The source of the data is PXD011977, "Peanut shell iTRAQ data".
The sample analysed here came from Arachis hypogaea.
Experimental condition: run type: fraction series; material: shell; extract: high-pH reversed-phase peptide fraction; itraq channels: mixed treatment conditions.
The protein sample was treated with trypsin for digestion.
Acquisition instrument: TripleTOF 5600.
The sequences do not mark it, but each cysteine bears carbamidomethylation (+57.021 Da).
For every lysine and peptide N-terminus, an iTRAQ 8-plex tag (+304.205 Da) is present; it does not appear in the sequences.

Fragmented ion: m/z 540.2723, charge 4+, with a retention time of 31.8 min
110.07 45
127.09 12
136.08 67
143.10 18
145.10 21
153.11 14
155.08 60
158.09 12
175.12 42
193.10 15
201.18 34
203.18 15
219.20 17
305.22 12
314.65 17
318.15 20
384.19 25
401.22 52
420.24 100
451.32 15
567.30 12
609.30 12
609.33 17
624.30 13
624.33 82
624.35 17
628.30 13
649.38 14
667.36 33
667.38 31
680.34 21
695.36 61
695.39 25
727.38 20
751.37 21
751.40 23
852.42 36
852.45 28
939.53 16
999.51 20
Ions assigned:
y1+ +R	175.12
y3+ +PE	401.22
y5+ +AH	609.30
y6+ +A	680.34
y7+ +A	751.37
y8+ +T	852.42
y9+ +F	999.51
b1+ +D	420.24
b2+ +F	567.30
b3+ +G	624.33
b4+ +A	695.36
y1-NH3+	158.09
y3-NH3+	384.19
internal-PG-CO	127.09
internal-PG	155.08
Imm-H	110.07
Imm-Y	136.08
Hits:
#1 DFGAFPGYFTAAAHPER | very strong, 99%
Monoisotopic mass: 2157.0586 Da
Mass error: +0.7 ppm
Intensity explained: 60%
Bond coverage: 11 of 16
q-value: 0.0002
Observed mass: 2157.060 Da
Stretches of unproven order: F5-Y8, A13-H14, P15-E16